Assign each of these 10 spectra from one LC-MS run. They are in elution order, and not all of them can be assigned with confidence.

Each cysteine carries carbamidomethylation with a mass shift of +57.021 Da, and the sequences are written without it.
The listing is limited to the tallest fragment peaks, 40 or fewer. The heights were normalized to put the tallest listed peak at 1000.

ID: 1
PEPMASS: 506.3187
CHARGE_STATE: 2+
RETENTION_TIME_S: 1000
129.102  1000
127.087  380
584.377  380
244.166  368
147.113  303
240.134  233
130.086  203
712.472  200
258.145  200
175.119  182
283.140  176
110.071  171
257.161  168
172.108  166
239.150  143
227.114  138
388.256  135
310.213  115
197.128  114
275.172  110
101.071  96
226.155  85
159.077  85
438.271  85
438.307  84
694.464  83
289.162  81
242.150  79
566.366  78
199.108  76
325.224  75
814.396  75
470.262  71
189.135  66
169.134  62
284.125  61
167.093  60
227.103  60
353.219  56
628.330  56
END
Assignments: 147.113 = y1 +K; 275.172 = y2 +Q; 388.256 = y3 +L; 244.166 = y4²⁺ +V; 584.377 = y5 +P; 712.472 = y6 +K; 172.108 = b1 +[Carbamyl]-K; 129.102 = y1-H2O; 130.086 = y1-NH3; 257.161 = y2-H2O; 258.145 = y2-NH3; 283.140 = b2-NH3; 310.213 = int(PVL); 325.224 = int(KPV); 438.271 = int(PVLQ); 438.307 = int(KPVL); 101.071 = imm Q
Best hit: [Carbamyl]-KQKPVLQK
Reliability: 99%
Lower-ranked matches: none found
Chemical formula: C45H82N14O12
Monoisotopic mass: 1010.6237 Da
Matched intensity: 61%
Source protein: 2-oxoglutarate dehydrogenase complex component E1 (OGDH, Q02218)
Species: Homo sapiens

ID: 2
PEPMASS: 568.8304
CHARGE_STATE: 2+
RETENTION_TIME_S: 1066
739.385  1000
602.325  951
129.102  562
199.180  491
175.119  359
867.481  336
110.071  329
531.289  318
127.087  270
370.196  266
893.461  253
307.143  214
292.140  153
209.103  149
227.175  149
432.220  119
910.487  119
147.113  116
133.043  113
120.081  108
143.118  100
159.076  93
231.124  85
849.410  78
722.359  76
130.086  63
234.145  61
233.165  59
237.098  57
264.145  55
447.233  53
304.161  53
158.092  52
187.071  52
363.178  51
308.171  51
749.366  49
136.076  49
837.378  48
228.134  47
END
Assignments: 175.119 = y1 +R; 304.161 = y2 +E; 432.220 = y3 +Q; 531.289 = y4 +V; 602.325 = y5 +A; 739.385 = y6 +H; 370.196 = y6²⁺; 867.481 = y7 +K; 158.092 = y1-NH3; 722.359 = y6-NH3; 129.102 = a1; 209.103 = int(HA); 228.134 = int(VQ); 308.171 = int(HAV); 110.071 = imm H
Best hit: [Carbamyl]-LIKHAVQER
Reliability: 99%
Lower-ranked matches: none found
Chemical formula: C49H85N17O14
Monoisotopic mass: 1135.6462 Da
Matched intensity: 61%
Source protein: 116 kDa U5 small nuclear ribonucleoprotein component (EFTUD2, Q15029)
Species: Homo sapiens

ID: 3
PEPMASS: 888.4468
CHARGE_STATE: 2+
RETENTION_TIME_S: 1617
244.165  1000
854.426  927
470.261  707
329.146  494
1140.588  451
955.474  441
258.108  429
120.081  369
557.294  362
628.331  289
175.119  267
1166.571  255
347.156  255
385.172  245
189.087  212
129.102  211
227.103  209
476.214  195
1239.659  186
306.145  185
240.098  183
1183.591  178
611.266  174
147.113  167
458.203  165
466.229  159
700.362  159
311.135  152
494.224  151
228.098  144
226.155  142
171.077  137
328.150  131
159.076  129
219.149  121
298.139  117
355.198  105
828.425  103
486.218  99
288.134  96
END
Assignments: 147.113 = y1 +K; 244.165 = y2 +P; 470.261 = y4 +PE; 557.294 = y5 +S; 628.331 = y6 +A; 854.426 = y8 +PE; 955.474 = y9 +T; 1183.591 = y11 +GK[Carbamyl]; 189.087 = b2 +TS; 347.156 = b4 +SA; 494.224 = b5 +F; 129.102 = y1-H2O; 226.155 = y2-H2O; 355.198 = y3-H2O; 1166.571 = y11-NH3; 171.077 = b2-H2O; 258.108 = b3-H2O; 329.146 = b4-H2O; 476.214 = b5-H2O; 466.229 = a5; 159.076 = int(SA); 227.103 = int(PE); 288.134 = int(SAF-H2O); 298.139 = int(PEA); 306.145 = int(SAF); 328.150 = int(TPE); 385.172 = int(PEAS); 611.266 = int(PEASPE); 120.081 = imm F
Best hit: TSSAFVGK[Carbamyl]TPEASPEPK
Reliability: 99%
Lower-ranked matches: none found
Chemical formula: C77H122N20O28
Monoisotopic mass: 1774.8737 Da
Matched intensity: 81%
Source protein: 26S proteasome non-ATPase regulatory subunit 1 (PSMD1, Q99460)
Species: Homo sapiens

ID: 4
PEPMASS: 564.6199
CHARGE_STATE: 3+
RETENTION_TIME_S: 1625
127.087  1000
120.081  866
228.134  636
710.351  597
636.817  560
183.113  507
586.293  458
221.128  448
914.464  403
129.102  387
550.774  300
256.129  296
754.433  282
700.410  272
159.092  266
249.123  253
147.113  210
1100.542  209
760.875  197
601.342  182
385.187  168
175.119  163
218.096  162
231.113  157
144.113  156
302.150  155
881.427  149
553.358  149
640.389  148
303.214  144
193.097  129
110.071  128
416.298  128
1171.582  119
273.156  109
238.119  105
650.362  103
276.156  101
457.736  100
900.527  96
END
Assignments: 147.113 = y1 +K; 303.214 = y2 +R; 416.298 = y3 +L; 553.358 = y4 +H; 640.389 = y5 +S; 754.433 = y6 +N; 914.464 = y7 +C; 457.736 = y7²⁺; 1100.542 = y8 +W; 550.774 = y8²⁺; 1171.582 = y9 +A; 586.293 = y9²⁺; 636.817 = y10²⁺ +T; 710.351 = y11²⁺ +F; 760.875 = y12²⁺ +T; 273.156 = b2 +[Carbamyl]-KT; 129.102 = y1-H2O; 256.129 = b2-NH3; 144.113 = a1; 221.128 = int(TF-CO); 231.113 = int(TF-H2O); 249.123 = int(TF); 110.071 = imm H; 120.081 = imm F; 159.092 = imm W
Best hit: [Carbamyl]-KTFTAWCNSHLRK
Reliability: 99%
Lower-ranked matches: none found
Chemical formula: C74H114N24O20S
Monoisotopic mass: 1690.8362 Da
Matched intensity: 64%

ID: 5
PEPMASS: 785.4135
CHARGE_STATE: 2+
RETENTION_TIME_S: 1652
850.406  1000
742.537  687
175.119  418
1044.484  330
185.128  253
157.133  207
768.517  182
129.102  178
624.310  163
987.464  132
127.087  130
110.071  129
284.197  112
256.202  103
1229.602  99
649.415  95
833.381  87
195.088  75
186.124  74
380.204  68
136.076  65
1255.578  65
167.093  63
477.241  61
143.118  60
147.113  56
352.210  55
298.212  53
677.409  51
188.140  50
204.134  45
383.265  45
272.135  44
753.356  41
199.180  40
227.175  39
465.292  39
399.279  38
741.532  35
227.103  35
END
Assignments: 175.119 = y1 +R; 477.241 = y4 +STN; 624.310 = y5 +F; 753.356 = y6 +E; 850.406 = y7 +P; 987.464 = y8 +H; 1044.484 = y9 +G; 1229.602 = y11 +GK; 272.135 = y2-NH3; 833.381 = y7-NH3; 167.093 = int(GH-CO); 186.124 = int(GK); 195.088 = int(GH); 199.180 = int(LI-CO); 227.103 = int(PE); 227.175 = int(LI); 284.197 = int(LIG); 380.204 = int(GKGH); 110.071 = imm H
Best hit: [Carbamyl]-ALIGKGHPEFSTNR
Reliability: 98%
Lower-ranked matches: none found
Chemical formula: C68H108N22O21
Monoisotopic mass: 1568.8059 Da
Matched intensity: 55%
Source protein: Ubiquitin carboxyl-terminal hydrolase 5 (USP5, P45974)
Species: Homo sapiens

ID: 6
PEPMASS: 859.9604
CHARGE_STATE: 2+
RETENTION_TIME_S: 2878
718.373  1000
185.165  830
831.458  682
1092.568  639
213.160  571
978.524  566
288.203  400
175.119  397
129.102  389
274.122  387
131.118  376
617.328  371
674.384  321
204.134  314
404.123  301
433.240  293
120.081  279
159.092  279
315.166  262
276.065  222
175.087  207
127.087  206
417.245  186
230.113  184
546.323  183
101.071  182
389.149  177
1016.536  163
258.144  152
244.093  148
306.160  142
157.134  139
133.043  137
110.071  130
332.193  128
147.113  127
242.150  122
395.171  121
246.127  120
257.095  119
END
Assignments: 175.119 = y1 +R; 288.203 = y2 +L; 417.245 = y3 +E; 617.328 = y5 +AE; 718.373 = y6 +T; 831.458 = y7 +I; 978.524 = y8 +F; 1092.568 = y9 +N; 242.150 = int(LAG); 244.093 = int(AGD); 120.081 = imm F
Best hit: [Carbamyl]-VLAGDKNFITAEELR
Reliability: 90%
Lower-ranked matches: VLAGDK[Carbamyl]NFITAEELR - 5%
Localization is not certain.
Chemical formula: C75H123N21O25
Monoisotopic mass: 1717.8999 Da
Matched intensity: 40%
Source protein: Alpha-actinin-4 (ACTN4, O43707)
Species: Homo sapiens

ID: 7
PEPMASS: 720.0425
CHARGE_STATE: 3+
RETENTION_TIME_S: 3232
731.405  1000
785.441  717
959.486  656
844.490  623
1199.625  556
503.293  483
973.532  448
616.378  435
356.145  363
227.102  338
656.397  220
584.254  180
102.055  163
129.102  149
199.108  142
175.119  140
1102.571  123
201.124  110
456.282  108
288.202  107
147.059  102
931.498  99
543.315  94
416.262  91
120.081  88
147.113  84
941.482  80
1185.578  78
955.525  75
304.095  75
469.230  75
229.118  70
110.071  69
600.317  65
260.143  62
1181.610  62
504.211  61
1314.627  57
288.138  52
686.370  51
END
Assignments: 175.119 = y1 +R; 288.202 = y2 +L; 416.262 = y3 +Q; 503.293 = y4 +S; 616.378 = y5 +I; 731.405 = y6 +D; 844.490 = y7 +L; 973.532 = y8 +E; 1102.571 = y9 +E; 1199.625 = y10 +P; 600.317 = y10²⁺; 959.486 = b8; 1185.578 = b10 +PE; 1314.627 = b11 +E; 955.525 = y8-H2O; 1181.610 = y10-H2O; 941.482 = b8-H2O; 931.498 = a8; 199.108 = int(PE-CO); 201.124 = int(SI); 227.102 = int(PE); 229.118 = int(LD); 356.145 = int(PEE); 469.230 = int(PEEL); 584.254 = int(PEELD); 102.055 = imm E
Best hit: [Carbamyl]-KLDVSIEMPEELDISQLR
Reliability: 99%
Lower-ranked matches: none found
Chemical formula: C92H156N24O33S
Monoisotopic mass: 2157.0987 Da
Matched intensity: 77%
Source protein: Ubiquitin carboxyl-terminal hydrolase 5 (USP5, P45974)
Species: Homo sapiens

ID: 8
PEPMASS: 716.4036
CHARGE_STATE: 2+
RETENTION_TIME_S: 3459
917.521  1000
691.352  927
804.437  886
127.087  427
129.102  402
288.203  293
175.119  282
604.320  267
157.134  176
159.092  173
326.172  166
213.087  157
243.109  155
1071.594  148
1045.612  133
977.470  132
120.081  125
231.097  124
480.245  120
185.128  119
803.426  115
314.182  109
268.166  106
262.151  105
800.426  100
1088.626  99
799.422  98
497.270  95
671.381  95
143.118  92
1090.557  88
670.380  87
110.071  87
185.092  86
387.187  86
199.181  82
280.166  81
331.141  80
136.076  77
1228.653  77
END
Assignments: 175.119 = y1 +R; 262.151 = y2 +S; 604.320 = y5 +GWV; 691.352 = y6 +S; 804.437 = y7 +I; 917.521 = y8 +L; 1088.626 = y9 +K[Carbamyl]; 231.097 = b2 +ET; 213.087 = b2-H2O; 326.172 = b3-H2O; 497.270 = b4-H2O; 331.141 = int(SGW); 159.092 = imm W
Best hit: ETLK[Carbamyl]LISGWVSR
Reliability: 55%
Lower-ranked matches: [Carbamyl]-ETLKLISGWVSR - 40%
Localization is not certain.
Source protein: Exportin-1 (XPO1, O14980)
Species: Homo sapiens

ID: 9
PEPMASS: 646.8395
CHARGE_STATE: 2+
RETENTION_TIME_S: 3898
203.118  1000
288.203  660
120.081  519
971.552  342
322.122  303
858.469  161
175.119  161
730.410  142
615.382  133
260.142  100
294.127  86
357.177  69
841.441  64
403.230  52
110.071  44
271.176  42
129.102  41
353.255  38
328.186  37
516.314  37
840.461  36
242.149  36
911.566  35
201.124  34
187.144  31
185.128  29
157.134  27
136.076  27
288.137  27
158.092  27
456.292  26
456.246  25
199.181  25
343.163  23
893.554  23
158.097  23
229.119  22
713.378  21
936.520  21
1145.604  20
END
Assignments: 175.119 = y1 +R; 288.203 = y2 +L; 403.230 = y3 +D; 516.314 = y4 +L; 615.382 = y5 +V; 730.410 = y6 +D; 858.469 = y7 +Q; 971.552 = y8 +L; 322.122 = b2 +[Carbamyl]-FM; 158.092 = y1-NH3; 271.176 = y2-NH3; 713.378 = y6-NH3; 840.461 = y7-H2O; 841.441 = y7-NH3; 294.127 = a2; 201.124 = int(LD-CO); 229.119 = int(LD); 242.149 = int(LQ); 328.186 = int(DVL); 343.163 = int(QDV); 357.177 = int(LQD); 456.246 = int(LQDV); 120.081 = imm F
Best hit: [Carbamyl]-FMLQDVLDLR
Reliability: 70%
Lower-ranked matches: [Carbamyl]-FMLQDVIDLR - 25%
The sequence fits with Ile and with Leu.

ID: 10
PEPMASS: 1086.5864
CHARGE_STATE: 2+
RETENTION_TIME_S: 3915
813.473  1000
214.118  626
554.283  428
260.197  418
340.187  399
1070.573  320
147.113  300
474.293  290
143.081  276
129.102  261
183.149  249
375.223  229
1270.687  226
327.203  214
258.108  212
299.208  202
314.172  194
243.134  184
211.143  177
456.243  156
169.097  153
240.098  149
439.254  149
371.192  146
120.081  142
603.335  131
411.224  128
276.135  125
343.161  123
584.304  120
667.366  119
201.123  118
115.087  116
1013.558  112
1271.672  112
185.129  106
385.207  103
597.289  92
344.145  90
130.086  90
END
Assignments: 147.113 = y1 +K; 260.197 = y2 +L; 375.223 = y3 +D; 474.293 = y4 +V; 603.335 = y5 +E; 813.473 = y7 +PL; 1013.558 = y9 +AE; 1070.573 = y10 +G; 1270.687 = y12 +SL; 143.081 = b2 +AA; 214.118 = b3 +A; 327.203 = b4 +L; 456.243 = b5 +E; 584.304 = b6 +Q; 129.102 = y1-H2O; 130.086 = y1-NH3; 115.087 = a2; 299.208 = a4; 183.149 = int(PL-CO); 185.129 = int(AL); 201.123 = int(SL); 211.143 = int(PL); 240.098 = int(EQ-H2O); 243.134 = int(LE); 258.108 = int(EQ); 276.135 = int(QF); 314.172 = int(ALE); 340.187 = int(EPL); 344.145 = int(EVD); 371.192 = int(LEQ); 385.207 = int(AALE); 411.224 = int(AEPL); 439.254 = int(PLEV); 554.283 = int(PLEVD); 667.366 = int(PLEVDL); 120.081 = imm F
Best hit: AAALEQFK[Carbamyl]SLGAEPLEVDLK
Reliability: 99%
Lower-ranked matches: none found
Chemical formula: C97H158N24O32
Monoisotopic mass: 2171.1474 Da
Matched intensity: 95%
Source protein: NAD(P) transhydrogenase, mitochondrial (NNT, Q13423)
Species: Homo sapiens

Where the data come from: Sample organism: Homo sapiens. Sample details: clinical group: histologically normal; time: adult; material: CD4+ T cells; extract: SDS-PAGE gel protein fractionation; method: gel fractionation, LTQ Orbitrap Velos; fraction: 34. Enzymatic digestion was performed using trypsin. Method used for fragmentation: HCD.